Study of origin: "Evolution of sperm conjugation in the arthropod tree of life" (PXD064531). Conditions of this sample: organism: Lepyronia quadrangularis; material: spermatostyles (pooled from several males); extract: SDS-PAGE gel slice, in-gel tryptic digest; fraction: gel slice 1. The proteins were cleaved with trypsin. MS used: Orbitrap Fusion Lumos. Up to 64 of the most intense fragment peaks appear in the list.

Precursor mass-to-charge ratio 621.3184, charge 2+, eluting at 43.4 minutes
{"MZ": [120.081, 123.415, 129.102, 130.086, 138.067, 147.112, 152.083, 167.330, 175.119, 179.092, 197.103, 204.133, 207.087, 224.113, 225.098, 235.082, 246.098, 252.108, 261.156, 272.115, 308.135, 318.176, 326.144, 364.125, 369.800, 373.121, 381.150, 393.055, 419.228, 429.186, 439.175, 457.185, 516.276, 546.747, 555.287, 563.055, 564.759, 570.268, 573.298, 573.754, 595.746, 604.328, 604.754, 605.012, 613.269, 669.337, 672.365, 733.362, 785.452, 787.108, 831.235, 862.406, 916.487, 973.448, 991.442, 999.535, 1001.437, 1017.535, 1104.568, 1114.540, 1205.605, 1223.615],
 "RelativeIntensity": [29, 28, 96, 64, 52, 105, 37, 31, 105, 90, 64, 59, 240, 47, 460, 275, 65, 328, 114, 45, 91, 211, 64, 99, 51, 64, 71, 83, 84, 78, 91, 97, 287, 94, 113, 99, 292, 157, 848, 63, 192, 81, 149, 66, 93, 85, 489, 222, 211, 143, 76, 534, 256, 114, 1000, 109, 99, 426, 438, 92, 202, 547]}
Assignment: HSTMIVGPTGGGK
Match probability: 99%
Modifications: none
Monoisotopic mass: 1240.6234 Da
Matched intensity: 48%
Backbone bonds with an ion: 12 of 12
What each peak is:
129.102  y_1-H2O
130.086  y_1-NH3
147.112  y_1
197.103  a_2
204.133  y_2
207.087  b_2-H2O
225.098  b_2
261.156  y_3
308.135  b_3-H2O
318.176  y_4
326.144  b_3
419.228  y_5
439.175  b_4-H2O
457.185  b_4
516.276  y_6
555.287  y_7-H2O
570.268  b_5
573.298  y_7
669.337  b_6
672.365  y_8
785.452  y_9
916.487  y_10
999.535  y_11-H2O
1017.535  y_11
1104.568  y_12
Probable second peptide in the scan: NHEEEMNALR, charge 2, m/z 621.78; its peaks: y_1 175.119, b_2 252.108, b_3 381.150, y_6 733.362, y_7 862.406, y_8 991.442